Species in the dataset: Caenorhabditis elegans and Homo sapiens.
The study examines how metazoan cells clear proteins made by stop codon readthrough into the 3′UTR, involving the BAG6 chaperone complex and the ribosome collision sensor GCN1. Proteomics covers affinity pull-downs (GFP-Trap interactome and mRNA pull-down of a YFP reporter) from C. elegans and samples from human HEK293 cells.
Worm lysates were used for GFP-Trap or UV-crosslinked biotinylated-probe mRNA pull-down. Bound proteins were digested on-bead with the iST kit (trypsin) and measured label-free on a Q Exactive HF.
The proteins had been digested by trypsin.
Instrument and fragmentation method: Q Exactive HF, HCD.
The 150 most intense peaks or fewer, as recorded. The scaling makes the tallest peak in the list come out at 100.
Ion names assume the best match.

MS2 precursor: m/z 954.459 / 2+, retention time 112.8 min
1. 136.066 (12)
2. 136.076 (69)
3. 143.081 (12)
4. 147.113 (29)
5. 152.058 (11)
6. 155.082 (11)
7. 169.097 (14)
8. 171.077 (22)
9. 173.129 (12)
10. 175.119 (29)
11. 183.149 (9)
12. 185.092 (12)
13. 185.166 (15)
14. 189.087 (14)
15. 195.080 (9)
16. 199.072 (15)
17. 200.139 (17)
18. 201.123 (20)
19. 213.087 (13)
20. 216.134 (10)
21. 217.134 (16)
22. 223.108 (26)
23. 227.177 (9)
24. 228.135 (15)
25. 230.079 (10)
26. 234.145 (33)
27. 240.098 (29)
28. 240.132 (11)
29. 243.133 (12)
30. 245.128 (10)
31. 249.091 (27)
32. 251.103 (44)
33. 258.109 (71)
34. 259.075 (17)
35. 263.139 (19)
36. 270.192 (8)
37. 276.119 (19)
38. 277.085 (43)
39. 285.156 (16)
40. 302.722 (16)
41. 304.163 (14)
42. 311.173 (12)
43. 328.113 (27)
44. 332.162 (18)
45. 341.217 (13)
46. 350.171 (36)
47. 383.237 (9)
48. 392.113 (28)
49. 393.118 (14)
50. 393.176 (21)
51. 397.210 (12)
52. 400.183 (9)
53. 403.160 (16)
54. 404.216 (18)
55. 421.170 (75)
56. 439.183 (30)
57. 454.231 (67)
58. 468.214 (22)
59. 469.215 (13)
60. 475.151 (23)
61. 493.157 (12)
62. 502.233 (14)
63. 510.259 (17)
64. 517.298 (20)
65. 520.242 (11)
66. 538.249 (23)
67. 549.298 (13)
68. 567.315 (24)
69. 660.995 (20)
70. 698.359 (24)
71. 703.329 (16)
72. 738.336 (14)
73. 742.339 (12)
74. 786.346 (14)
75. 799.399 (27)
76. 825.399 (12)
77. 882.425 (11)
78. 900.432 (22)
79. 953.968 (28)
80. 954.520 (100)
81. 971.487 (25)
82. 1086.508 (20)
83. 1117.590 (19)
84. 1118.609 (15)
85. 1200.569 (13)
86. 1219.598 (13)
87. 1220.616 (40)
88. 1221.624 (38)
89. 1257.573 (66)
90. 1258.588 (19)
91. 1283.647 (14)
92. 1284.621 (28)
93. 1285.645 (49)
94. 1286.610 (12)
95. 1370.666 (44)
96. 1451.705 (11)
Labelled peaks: 147.113 y1 +K, 234.145 y2 +S, 397.210 y3 +Y, 454.231 y4 +G, 567.315 y5 +I, 698.359 y6 +M, 799.399 y7 +T, 900.432 y8 +T, 971.487 y9 +A, 1086.508 y10 +D, 1200.569 y11 +N, 1257.573 y12 +G, 1370.666 y13 +I, 189.087 b2 +ST, 276.119 b3 +S, 439.183 b4 +Y, 538.249 b5 +V, 216.134 y2-H2O, 549.298 y5-H2O, 882.425 y8-H2O, 1451.705 y14-H2O, 171.077 b2-H2O, 258.109 b3-H2O, 421.170 b4-H2O, 520.242 b5-H2O, 510.259 a5, 223.108 internal SY-CO, 230.079 internal ND, 251.103 internal SY, 263.139 internal YV, 285.156 internal IGN, 332.162 internal SYV-H2O, 350.171 internal SYV, 400.183 internal IGND, 136.076 immonium Y
Proposed peptide: STSYVIGNDATTMIGYSK
Probability correct: 99%
Lower-ranked matches: -
Modifications: none | Calculated mass: 1906.8982 Da | Explained intensity: 46% | Protein: CUB-like domain-containing protein (CELE_F35E12.10, O02362) | Protein positions: 232-249 | Organism: Caenorhabditis elegans | Neutral mass: 1906.903 Da | Residues the ladder does not order: S1-T2